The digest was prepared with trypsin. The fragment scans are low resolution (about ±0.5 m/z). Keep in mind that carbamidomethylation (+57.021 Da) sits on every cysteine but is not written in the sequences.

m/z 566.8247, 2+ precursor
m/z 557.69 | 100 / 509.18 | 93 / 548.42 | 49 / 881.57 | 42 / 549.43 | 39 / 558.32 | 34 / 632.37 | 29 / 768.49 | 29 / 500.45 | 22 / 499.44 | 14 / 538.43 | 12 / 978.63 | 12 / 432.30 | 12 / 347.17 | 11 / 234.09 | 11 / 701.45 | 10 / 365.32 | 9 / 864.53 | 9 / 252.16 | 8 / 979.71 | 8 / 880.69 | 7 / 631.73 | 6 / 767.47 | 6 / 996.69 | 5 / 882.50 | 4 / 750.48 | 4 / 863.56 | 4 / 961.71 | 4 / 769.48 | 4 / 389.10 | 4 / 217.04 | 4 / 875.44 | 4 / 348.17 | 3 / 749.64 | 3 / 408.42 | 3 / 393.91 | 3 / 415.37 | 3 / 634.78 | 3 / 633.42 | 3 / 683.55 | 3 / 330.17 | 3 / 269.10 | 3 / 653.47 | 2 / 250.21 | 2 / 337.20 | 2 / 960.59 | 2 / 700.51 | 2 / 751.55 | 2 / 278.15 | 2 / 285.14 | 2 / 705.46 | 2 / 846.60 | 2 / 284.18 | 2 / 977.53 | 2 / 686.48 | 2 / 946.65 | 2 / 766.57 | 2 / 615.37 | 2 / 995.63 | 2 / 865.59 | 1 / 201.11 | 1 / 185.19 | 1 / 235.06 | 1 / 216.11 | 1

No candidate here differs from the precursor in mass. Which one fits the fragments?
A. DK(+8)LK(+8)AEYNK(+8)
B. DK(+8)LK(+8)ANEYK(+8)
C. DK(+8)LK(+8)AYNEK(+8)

Choose A, DK(+8)LK(+8)AEYNK(+8).

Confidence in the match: near certain
Ion assignments:
- y2, 269.10
- y3, 432.30
- y5, 632.37
- y6, 768.49
- y7, 881.57
- y8(2+), 509.18
- b2, 252.16
- b3, 365.32
- b6, 701.45
- b7, 864.53
- b8, 978.63
- y6-H2O, 750.48
- y7-H2O, 863.56
- y8-H2O(2+), 500.45
- b2-H2O, 234.09
- b3-H2O, 347.17
- b6-H2O, 683.55
- b8-H2O, 960.59
- a3, 337.20
- precursor-H2O(2+), 557.69
- y5 M+1, 633.42
- y6 M+1, 769.48
- b7 M+1, 865.59
- y7 M+1, 882.50
- b8 M+1, 979.71